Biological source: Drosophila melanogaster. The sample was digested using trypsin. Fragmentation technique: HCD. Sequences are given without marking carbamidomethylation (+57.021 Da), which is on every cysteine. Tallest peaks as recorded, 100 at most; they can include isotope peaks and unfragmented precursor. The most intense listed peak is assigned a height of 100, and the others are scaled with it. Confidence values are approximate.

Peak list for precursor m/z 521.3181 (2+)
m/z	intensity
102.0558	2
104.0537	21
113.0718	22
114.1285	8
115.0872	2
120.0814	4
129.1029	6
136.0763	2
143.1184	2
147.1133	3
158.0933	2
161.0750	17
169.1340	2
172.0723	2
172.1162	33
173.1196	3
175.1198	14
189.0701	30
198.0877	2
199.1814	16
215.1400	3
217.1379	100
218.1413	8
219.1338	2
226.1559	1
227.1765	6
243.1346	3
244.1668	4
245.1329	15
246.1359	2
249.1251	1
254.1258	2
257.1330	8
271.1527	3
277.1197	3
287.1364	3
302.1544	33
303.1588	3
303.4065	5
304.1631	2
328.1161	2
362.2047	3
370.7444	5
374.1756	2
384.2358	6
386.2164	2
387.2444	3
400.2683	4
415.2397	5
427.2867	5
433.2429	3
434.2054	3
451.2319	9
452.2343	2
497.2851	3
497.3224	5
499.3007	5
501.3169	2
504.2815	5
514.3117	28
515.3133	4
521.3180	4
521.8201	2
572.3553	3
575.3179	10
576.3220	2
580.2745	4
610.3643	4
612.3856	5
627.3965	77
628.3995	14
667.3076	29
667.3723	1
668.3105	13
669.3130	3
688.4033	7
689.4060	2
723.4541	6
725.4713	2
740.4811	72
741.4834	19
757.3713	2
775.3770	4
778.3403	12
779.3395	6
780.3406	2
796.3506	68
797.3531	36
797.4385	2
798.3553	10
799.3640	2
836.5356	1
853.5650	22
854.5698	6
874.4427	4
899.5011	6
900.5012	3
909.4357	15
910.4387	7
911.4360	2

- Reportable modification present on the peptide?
  No, nothing to report.

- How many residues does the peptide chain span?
  Its length is 9 residues.

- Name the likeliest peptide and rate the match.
  GMIILNRPK - 0.99

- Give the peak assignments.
  147.11 [y1] | 244.17 [y2] | 400.27 [y3] | 514.31 [y4] | 627.40 [y5] | 740.48 [y6] | 370.74 [y6++] | 853.57 [y7] | 427.29 [y7++] | 189.07 [b2] | 302.15 [b3] | 415.24 [b4] | 129.10 [y1-H2O] | 226.16 [y2-H2O] | 497.29 [y4-NH3] | 610.36 [y5-NH3] | 723.45 [y6-NH3] | 836.54 [y7-NH3] | 161.08 [a2] | 387.24 [a4] | 521.32 [parent++] | 384.24 [int(LNR)] | 497.32 [int(ILNR)] | 104.05 [imm. M] | 303.16 [b3 isotope] | 515.31 [y4 isotope] | 521.82 [parent++ isotope] | 628.40 [y5 isotope] | 741.48 [y6 isotope] | 854.57 [y7 isotope]
Probably mixed in: MIESEFER (2+), giving 175.12 [y1] | 245.13 [b2] | 304.16 [y2] | 374.18 [b3] | 451.23 [y3] | 580.27 [y4] | 667.31 [y5] | 796.35 [y6] | 909.44 [y7]